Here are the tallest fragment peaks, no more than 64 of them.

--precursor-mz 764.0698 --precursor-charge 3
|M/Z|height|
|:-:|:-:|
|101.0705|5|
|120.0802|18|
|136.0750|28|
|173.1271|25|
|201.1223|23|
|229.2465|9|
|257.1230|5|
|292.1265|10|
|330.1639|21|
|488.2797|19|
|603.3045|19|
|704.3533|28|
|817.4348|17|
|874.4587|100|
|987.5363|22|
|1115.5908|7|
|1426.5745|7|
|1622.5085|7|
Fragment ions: 101.0705 = imm Q | 136.0750 = imm Y | 173.1271 = a2 | 201.1223 = b2 | 257.1230 = int(QQ) | 292.1265 = int(YQ) | 330.1639 = b3 | 488.2797 = y4 | 603.3045 = y5 | 704.3533 = y6 | 817.4348 = y7 | 874.4587 = y8 | 987.5363 = y9 | 1115.5908 = y10
Best hit: SLEIQLEAYQQLGLTDAIER, probability 90%
Molecular formula: C100H164N26O35 | Precursor error: +1.0 ppm | Matched intensity: 89% | Backbone bonds with an ion: 9 of 19 | Taxon: Vibrio cholerae | Residues whose order the peaks leave open: S1-L2, I4-Q10, A17-R20

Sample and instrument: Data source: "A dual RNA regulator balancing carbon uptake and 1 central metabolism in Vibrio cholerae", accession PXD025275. Origin (species): Vibrio cholerae O1 biovar El Tor str. N16961. Enzyme used for proteolysis: trypsin. Spectra from Q Exactive Plus, fragmentation method HCD.